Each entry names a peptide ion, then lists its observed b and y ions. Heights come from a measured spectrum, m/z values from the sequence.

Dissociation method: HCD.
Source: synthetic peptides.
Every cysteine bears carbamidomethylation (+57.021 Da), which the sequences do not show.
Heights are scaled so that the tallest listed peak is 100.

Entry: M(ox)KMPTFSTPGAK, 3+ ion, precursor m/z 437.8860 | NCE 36
147.113	24	y1
186.616	7	y4++
218.150	13	y2
275.171	22	y3
276.138	20	b2
372.224	100	y4
407.178	26	b3
473.272	11	y5
560.304	29	y6
605.279	6	b5
707.372	9	y7
752.347	2	b6

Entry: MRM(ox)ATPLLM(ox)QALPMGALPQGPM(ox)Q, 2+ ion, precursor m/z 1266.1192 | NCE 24
147.076	3	y1
391.165	9	y3
448.186	14	y4
506.221	3	b4
576.245	2	y5
607.269	12	b5
673.297	100	y6
786.381	12	y7
857.419	4	y8
914.440	6	y9
930.490	5	b8
1071.041	3	b20++
1077.525	2	b9
1142.533	50	y11
1193.085	11	b22++
1255.617	6	y12
1276.621	5	b11
1389.705	41	b12
1601.748	3	y15
1617.798	4	b14
1745.857	8	b16
1858.941	44	b17
1924.969	6	y18

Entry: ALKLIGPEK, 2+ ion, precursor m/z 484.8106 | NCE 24
147.113	16	y1
185.128	22	b2
276.155	1	y2
313.223	11	b3
373.208	8	y3
392.750	100	y7++
426.307	35	b4
430.230	55	y4
449.292	26	y8++
539.392	29	b5
543.314	54	y5
596.413	5	b6
656.398	84	y6
784.493	73	y7
822.508	15	b8
897.577	1	y8

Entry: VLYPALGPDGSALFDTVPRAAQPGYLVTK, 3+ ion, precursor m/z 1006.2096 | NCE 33
147.113	15	y1
213.160	88	b2
248.160	52	y2
347.229	31	y3
376.223	15	b3
460.313	21	y4
473.276	8	b4
544.313	13	b5
623.376	7	y5
650.872	9	y12++
657.397	11	b6
750.930	24	y14++
777.451	46	y7
808.444	7	y15++
881.978	12	y16++
938.520	16	y17++
974.039	18	y18++
1017.555	15	y19++
1046.065	29	y20++
1103.579	7	y21++
1141.589	7	b12
1152.105	56	y22++
1180.616	100	y23++
1197.626	7	b24++
1237.158	29	y24++
1272.677	14	y25++
1300.737	26	y12
1321.203	26	y26++
1500.853	19	y14
1762.949	8	y16

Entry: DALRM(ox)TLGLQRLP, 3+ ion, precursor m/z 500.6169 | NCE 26
116.071	10	y1
187.071	7	b2
228.632	1	b4++
229.155	1	y2
257.161	3	y4++
300.155	1	b3
302.150	3	b5++
313.703	6	y5++
342.214	3	y6++
352.673	20	b6++
385.256	8	y3
398.756	1	y7++
409.215	4	b7++
437.726	5	b8++
456.257	3	b4
494.268	1	b9++
513.314	41	y4
600.848	5	y10++
626.398	13	y5
636.348	8	b11++
657.390	15	y11++
683.420	100	y6
692.890	12	b12++
704.340	31	b6
796.504	4	y7
817.424	8	b7
874.445	14	b8
987.529	1	b9

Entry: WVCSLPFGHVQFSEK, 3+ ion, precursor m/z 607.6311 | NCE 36
147.113	65	y1
276.155	13	y2
286.155	21	b2
363.187	29	y3
437.725	9	y7++
510.256	33	y4
539.769	14	y9++
588.296	64	y10++
638.314	31	y5
644.838	9	y11++
688.354	8	y12++
737.383	30	y6
768.369	10	y13++
874.442	21	y7
931.463	47	y8
1078.532	22	y9
1175.584	100	y10

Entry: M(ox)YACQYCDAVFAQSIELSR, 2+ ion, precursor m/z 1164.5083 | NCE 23
175.119	12	y1
262.151	23	y2
311.106	13	b2
375.235	17	y3
382.143	19	b3
504.278	37	y4
542.174	9	b4
617.362	12	y5
670.232	15	b5
704.394	49	y6
832.452	31	y7
833.296	17	b6
893.925	1	y15++
903.489	45	y8
973.940	13	y16++
993.326	6	b7
1009.459	15	y17++
1050.558	100	y9
1108.353	10	b8
1149.626	22	y10
1179.390	14	b9
1220.663	14	y11
1278.459	48	b10
1335.690	10	y12
1425.527	15	b11
1495.721	19	y13
1624.623	9	b13
1658.784	11	y14
1786.843	4	y15
1824.739	2	b15
1946.874	1	y16

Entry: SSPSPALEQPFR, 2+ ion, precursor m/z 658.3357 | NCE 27
175.071	5	b2
175.119	2	y1
272.124	2	b3
322.187	1	y2
359.156	7	b4
395.216	1	y6++
419.240	9	y3
430.735	1	y7++
456.209	1	b5
479.261	97	y8++
522.777	9	y9++
527.246	1	b6
547.299	8	y4
571.304	100	y10++
614.820	5	y11++
640.330	3	b7
676.341	13	y5
769.373	1	b8
789.425	9	y6
860.462	6	y7
897.431	1	b9
957.515	49	y8
1044.547	10	y9
1141.600	8	y10

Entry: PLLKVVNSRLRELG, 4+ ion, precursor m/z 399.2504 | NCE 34
189.123	4	y2
211.144	37	b2
226.665	1	b4++
276.199	4	b5++
324.228	10	b3
325.734	1	b6++
372.230	1	y6++
415.746	7	y7++
424.258	5	y11+++
452.323	3	b4
461.953	2	y12+++
472.767	50	y8++
474.267	2	y4
499.647	3	y13+++
522.301	100	y9++
551.392	1	b5
571.836	90	y10++
587.351	7	y5
635.883	80	y11++
692.425	26	y12++

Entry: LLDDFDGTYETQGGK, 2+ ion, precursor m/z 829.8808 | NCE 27
147.113	3	y1
204.134	5	y2
227.175	45	b2
261.156	27	y3
342.202	22	b3
389.214	14	y4
457.229	22	b4
490.262	29	y5
601.770	2	y11++
604.298	6	b5
619.305	25	y6
716.797	2	y13++
719.325	11	b6
773.339	8	y14++
782.368	37	y7
877.394	3	b8
883.416	18	y8
940.437	74	y9
1040.457	2	b9
1055.464	86	y10
1169.500	2	b10
1202.532	35	y11
1317.559	30	y12
1398.606	1	b12
1432.586	100	y13
1545.670	6	y14

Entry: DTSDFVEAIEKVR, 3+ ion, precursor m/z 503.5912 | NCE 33
175.119	24	y1
201.645	1	y3++
217.082	58	b2
266.166	1	y4++
274.187	13	y2
304.114	3	b3
322.708	9	y5++
358.227	20	y6++
402.282	30	y3
419.141	3	b4
422.748	29	y7++
472.282	49	y8++
531.325	61	y4
545.816	46	y9++
566.209	1	b5
603.330	32	y10++
644.409	44	y5
646.846	64	y11++
697.370	1	y12++
715.446	70	y6
844.489	100	y7
943.557	28	y8
1090.625	5	y9

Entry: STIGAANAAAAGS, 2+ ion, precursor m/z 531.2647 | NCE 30
106.050	63	y1
163.071	100	y2
189.087	55	b2
234.108	28	y3
302.171	6	b3
305.146	15	y4
359.193	10	b4
376.183	6	y5
430.230	9	b5
447.220	4	y6
501.267	5	b6
615.310	10	b7
632.300	4	y8
686.347	36	b8
757.384	28	b9
828.421	25	b10
873.442	3	y11